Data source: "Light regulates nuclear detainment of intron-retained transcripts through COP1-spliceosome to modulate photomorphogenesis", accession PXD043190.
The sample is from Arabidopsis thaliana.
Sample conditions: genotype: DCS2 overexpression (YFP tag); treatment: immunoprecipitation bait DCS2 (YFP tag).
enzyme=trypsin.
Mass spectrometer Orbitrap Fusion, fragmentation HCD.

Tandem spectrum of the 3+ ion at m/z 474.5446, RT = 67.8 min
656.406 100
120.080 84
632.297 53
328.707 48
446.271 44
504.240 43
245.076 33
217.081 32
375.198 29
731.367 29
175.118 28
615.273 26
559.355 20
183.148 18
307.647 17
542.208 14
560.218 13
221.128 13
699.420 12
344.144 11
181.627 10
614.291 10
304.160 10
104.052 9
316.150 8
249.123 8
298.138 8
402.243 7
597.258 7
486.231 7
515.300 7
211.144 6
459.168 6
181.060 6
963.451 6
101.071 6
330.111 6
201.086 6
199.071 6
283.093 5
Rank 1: DEVDTMVQEAER (almost certain, 99%)
PTMs: none | Elemental formula: C56H92N16O25S | Calculated monoisotopic mass: 1420.6140 Da | Precursor error: -1.4 ppm
Annotated peaks:
| m/z | ion |
|---|---|
| 101.071 | immonium Q |
| 104.052 | immonium M |
| 175.118 | y1 |
| 201.086 | internal EA |
| 217.081 | a2 |
| 245.076 | b2 |
| 304.160 | y2 |
| 307.647 | y5-H2O²⁺ |
| 316.150 | a3 |
| 344.144 | b3 |
| 375.198 | y3 |
| 459.168 | b4 |
| 486.231 | y4-H2O |
| 504.240 | y4 |
| 542.208 | b5-H2O |
| 560.218 | b5 |
| 614.291 | y5-H2O |
| 615.273 | y5-NH3 |
| 632.297 | y5 |
| 731.367 | y6 |
| 963.451 | y8 |